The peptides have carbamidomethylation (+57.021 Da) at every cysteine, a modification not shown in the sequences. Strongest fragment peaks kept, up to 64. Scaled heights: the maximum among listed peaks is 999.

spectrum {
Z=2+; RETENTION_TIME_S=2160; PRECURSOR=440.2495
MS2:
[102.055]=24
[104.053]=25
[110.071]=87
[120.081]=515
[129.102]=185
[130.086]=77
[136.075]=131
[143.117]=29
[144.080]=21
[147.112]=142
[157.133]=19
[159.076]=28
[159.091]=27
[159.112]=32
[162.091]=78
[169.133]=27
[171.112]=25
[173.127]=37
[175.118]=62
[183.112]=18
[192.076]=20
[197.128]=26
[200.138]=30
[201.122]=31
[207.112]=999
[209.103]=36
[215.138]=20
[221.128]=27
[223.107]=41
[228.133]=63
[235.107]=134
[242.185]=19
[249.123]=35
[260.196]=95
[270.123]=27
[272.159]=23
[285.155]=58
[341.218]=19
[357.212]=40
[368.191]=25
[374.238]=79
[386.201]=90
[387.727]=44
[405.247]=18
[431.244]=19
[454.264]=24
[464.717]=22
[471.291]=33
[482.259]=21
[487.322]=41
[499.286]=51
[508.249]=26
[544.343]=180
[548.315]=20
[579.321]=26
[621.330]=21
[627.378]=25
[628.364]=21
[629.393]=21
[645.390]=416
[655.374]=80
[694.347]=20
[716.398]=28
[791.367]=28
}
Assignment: SFTGLNLK (0.99)
Calculated monoisotopic mass: 878.4862 Da | Mass error: -2.0 ppm | Explained intensity: 73% | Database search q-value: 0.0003 | Observed mass: 878.484 Da | Specificity: one end was not made by the enzyme
Peaks accounted for:
207.11,a_2
120.08,imm F
645.39,y_6
129.10,y_1-18
544.34,y_5
147.11,y_1
235.11,b_2
260.20,y_2
386.20,internal-TGLN
374.24,y_3
130.09,y_1-17
228.13,internal-LN
285.16,internal-GLN
387.73,y_7-18^2+
487.32,y_4
357.21,y_3-17
249.12,internal-FT
200.14,internal-LN-28
143.12,internal-GL-28
159.08,internal-TG
221.13,internal-FT-28
171.11,internal-GL
627.38,y_6-18
272.16,internal-TGL
628.36,y_6-17
431.24,parent-18^2+
242.19,y_2-18
341.22,internal-LNL

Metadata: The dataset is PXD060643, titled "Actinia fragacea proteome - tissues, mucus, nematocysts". The sample was sourced from Actinia fragacea. The sample: extract: SDT buffer protein extract, trypsin digest. Proteins were proteolysed with trypsin. How were the spectra acquired? On Q Exactive HF, using HCD.